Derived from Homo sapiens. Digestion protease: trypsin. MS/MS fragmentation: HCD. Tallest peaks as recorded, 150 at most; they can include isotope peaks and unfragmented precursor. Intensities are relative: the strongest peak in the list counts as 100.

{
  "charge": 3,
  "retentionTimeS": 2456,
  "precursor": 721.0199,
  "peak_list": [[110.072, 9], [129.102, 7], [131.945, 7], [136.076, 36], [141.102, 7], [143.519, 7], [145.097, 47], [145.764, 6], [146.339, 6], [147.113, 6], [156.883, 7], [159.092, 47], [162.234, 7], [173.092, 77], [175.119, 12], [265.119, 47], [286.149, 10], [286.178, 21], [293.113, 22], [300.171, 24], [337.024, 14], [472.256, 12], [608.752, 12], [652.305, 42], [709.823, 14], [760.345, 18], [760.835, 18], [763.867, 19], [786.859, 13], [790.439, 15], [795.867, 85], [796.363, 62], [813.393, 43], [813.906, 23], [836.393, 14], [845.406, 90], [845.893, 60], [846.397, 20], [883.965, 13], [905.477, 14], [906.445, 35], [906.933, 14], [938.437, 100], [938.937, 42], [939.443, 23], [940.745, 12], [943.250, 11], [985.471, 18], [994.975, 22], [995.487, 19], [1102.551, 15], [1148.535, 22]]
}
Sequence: TALWVATDHNM[+15.9949]DNTSTVLR
Probability correct: 99%
Calculated mass: 2160.0270 Da
Cleavages seen: 10 of 18
From protein: Procollagen galactosyltransferase 1 (COLGALT1, Q8NBJ5)
Residues: 84-102
Species: Homo sapiens
Residues the ladder does not order: T1-A2, H9-M11, N13-L18
Peak annotations: imm H (110.072); a2 (145.097); imm W (159.092); b2 (173.092); y1 (175.119); b3 (286.178); LW internal (300.171); b4 (472.256); y11 2+ (652.305); y12 2+ (709.823); y13 2+ (760.345); y14-CH4SO 2+ (763.867); y14-H2O 2+ (786.859); y7 (790.439); y14 2+ (795.867); y14 2+ isotope (796.363); y15-H2O 2+ (836.393); y15 2+ (845.406); y8 (905.477); y16-CH4SO 2+ (906.445); y16 2+ (938.437); y16 2+ isotope (938.937); y16 2+ 2nd isotope (939.443); b18-NH3 2+ (985.471); y17 2+ (994.975); y10-CH4SO (1102.551); y10-H2O (1148.535)